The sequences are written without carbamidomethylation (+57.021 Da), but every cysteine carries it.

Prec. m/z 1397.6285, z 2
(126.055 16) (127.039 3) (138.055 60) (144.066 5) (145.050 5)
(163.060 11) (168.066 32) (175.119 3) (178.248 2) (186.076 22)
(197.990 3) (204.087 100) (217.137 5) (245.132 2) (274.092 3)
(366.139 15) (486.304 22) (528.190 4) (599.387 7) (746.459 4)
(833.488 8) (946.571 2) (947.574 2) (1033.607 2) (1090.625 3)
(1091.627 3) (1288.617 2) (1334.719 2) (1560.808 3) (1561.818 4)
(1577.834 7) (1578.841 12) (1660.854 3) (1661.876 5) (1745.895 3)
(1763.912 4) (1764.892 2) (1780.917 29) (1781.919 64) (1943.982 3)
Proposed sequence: MIEN[+1216.4229]GSLSFLPTLR, very likely, 90%
Molecular formula: C116H192N20O56S | Intensity explained: 72% | Bond coverage: 9 of 13 | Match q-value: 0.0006 | From protein: Biglycan (BGN, P21810) | Position in protein: 267-280 | Organism: Homo sapiens | Measured neutral mass: 2793.242 Da | Residues the ladder does not order: M1-I2, E3-N4, P11-L13
Identified fragments: 204.087 HexNAc oxonium | 138.055 HexNAc fragment oxonium | 168.066 HexNAc-2H2O oxonium | 1780.917 Y1 | 486.304 y4 | 186.076 HexNAc-H2O oxonium | 366.139 HexHexNAc oxonium | 1578.841 Y0 isotope | 833.488 y7 | 1577.834 Y0 | 599.387 y5 | 144.066 HexNAc fragment oxonium | 217.137 a2 | 528.190 Hex2HexNAc oxonium | 746.459 y6 | 1091.627 y10 isotope | 1090.625 y10 | 175.119 y1 | 947.574 y8 isotope | 946.571 y8 | 245.132 b2 | 1033.607 y9

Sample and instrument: Material from Homo sapiens was analysed. Experimental condition: material: intervertebral disc; extract: 4M guanidine hydrochloride extract, tryptic peptides; fraction: high pH reversed-phase fraction 2. Protease for the digest: trypsin. The peptide ions were fragmented by HCD; the mass spectrometer was Orbitrap Fusion Lumos.